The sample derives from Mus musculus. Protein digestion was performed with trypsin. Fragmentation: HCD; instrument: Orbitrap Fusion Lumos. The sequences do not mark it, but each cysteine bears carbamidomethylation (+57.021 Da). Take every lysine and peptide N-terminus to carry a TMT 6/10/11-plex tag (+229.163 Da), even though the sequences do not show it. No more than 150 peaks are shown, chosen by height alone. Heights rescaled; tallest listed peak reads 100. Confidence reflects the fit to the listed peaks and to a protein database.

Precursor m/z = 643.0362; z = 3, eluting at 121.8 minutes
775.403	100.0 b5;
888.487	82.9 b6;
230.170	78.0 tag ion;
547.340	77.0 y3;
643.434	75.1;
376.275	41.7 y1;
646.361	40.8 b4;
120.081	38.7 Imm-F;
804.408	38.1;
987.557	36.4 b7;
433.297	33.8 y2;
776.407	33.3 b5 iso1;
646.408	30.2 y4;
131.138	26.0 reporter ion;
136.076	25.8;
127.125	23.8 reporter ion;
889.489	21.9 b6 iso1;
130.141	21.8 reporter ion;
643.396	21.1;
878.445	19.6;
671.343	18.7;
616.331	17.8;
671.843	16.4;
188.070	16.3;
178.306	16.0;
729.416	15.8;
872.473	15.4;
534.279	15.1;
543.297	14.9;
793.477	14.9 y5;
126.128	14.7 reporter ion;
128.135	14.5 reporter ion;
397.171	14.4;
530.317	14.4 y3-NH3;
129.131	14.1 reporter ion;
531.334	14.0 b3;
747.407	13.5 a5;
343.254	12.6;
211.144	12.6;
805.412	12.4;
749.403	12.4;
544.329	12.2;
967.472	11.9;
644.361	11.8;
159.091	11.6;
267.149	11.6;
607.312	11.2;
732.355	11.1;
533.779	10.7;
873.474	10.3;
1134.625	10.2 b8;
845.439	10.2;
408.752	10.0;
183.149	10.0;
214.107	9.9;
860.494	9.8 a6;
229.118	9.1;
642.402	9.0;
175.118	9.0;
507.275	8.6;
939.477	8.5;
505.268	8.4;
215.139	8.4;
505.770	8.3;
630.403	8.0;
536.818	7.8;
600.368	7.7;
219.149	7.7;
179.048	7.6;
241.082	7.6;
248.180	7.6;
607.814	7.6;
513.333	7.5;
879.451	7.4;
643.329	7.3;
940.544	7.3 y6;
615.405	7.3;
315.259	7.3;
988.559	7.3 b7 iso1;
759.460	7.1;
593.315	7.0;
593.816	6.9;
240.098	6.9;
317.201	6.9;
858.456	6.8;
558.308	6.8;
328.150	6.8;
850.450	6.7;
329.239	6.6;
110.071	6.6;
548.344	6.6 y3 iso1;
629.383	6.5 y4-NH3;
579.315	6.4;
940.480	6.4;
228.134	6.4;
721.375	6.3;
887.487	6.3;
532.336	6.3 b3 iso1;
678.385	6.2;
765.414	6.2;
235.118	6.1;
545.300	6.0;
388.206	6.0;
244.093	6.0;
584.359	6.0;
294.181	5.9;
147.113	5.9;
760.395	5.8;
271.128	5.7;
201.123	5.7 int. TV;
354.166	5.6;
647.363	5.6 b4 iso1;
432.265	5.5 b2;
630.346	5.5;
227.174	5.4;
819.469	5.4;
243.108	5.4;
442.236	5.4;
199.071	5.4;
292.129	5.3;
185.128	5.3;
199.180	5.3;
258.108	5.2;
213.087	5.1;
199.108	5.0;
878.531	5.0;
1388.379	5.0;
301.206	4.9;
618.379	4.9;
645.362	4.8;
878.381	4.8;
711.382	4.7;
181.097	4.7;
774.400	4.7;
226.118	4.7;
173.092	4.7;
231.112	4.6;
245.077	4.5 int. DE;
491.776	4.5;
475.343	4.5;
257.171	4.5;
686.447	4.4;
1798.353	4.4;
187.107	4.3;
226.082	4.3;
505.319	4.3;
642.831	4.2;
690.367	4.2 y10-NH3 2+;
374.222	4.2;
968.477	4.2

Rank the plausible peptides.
{"TTVDELVFFVNGK": "confident"}

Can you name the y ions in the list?
y1, y2, y3, y4, y5 and y6.